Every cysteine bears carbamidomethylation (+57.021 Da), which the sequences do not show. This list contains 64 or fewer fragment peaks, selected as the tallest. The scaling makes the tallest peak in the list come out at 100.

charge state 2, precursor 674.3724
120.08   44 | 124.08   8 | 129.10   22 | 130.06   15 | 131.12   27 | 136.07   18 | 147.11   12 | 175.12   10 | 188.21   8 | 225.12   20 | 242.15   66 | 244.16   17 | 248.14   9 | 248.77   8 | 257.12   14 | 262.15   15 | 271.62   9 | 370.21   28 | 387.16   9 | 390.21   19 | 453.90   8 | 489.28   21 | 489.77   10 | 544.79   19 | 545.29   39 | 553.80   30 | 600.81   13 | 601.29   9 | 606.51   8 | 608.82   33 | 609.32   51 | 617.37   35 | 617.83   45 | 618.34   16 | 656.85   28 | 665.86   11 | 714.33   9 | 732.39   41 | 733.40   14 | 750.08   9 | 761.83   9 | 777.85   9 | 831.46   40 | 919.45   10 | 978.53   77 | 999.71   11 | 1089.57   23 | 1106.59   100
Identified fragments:
mz,ion
175.12,y1
262.15,y2
390.21,y3
489.28,y4
617.37,y5
732.39,y6
831.46,y7
978.53,y8
489.77,y8(2+)
1106.59,y9
553.80,y9(2+)
617.83,y10(2+)
242.15,b2
370.21,b3
1089.57,y9-17
544.79,y9-18(2+)
545.29,y9-17(2+)
608.82,y10-18(2+)
609.32,y10-17(2+)
225.12,b2-17
665.86,p-17(2+)
257.12,int QQ
120.08,imm(F)
Peptide: IQQFVDKVQSR
Posterior probability: 0.99
Mods: none | Calculated monoisotopic mass: 1346.7306 Da | Precursor mass error: -0.3 ppm | Intensity explained: 72% | Source protein: Vitellogenin-6 (vit-6, P18948) | Protein's organism: Caenorhabditis elegans | Precursor neutral mass: 1346.730 Da | Peptide ends: one end was not made by the enzyme

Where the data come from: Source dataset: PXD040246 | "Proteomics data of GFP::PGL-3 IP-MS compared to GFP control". The sample under study is from Caenorhabditis elegans. Sample details: material: embryos; treatment: heat stress (26 °C); extract: GFP-Trap immunoprecipitation. The peptides result from digestion with trypsin. Acquired on Orbitrap Exploris 480 with HCD.